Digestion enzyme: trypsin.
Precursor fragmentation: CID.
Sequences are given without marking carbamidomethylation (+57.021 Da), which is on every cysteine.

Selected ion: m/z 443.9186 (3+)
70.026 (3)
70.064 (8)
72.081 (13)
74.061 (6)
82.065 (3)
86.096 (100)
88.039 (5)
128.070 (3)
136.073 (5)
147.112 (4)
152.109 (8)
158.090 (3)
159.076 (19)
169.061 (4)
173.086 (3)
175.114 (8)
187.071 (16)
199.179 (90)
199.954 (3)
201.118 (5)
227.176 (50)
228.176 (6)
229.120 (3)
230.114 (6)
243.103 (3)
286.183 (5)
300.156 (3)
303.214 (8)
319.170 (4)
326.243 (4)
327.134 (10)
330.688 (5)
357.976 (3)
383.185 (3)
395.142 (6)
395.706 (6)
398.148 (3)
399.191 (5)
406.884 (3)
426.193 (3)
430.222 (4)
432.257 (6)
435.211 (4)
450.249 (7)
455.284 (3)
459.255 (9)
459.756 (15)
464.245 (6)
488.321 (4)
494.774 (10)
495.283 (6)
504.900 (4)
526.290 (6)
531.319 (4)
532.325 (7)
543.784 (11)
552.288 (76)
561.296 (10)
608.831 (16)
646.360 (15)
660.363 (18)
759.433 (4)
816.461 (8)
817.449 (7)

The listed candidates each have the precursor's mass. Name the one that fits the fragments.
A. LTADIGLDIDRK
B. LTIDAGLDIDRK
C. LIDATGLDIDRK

C, LIDATGLDIDRK. Series b and y, matched ions: 9 for A, 9 for B and 13 for C.

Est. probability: 0.99
Explained peaks: 147.112 (y1), 74.061 (y1(2+)), 303.214 (y2), 152.109 (y2(2+)), 531.319 (y4), 646.360 (y5), 759.433 (y6), 816.461 (y7), 459.255 (y8(2+)), 494.774 (y9(2+)), 552.288 (y10(2+)), 608.831 (y11(2+)), 227.176 (b2), 286.183 (y2-17), 450.249 (y8-18(2+)), 543.784 (y10-17(2+)), 199.179 (a2), 159.076 (int(TG)), 187.071 (int(DA)), 229.120 (int(ID)), 230.114 (int(ATG)), 300.156 (int(IDA)), 86.096 (L/I immonium), 88.039 (D immonium)
Likely co-fragmented peptide: LLVEIGSR (2+, m/z 443.77): 319.170 (y3), 326.243 (b3), 432.257 (y4), 455.284 (b4), 561.296 (y5), 660.363 (y6)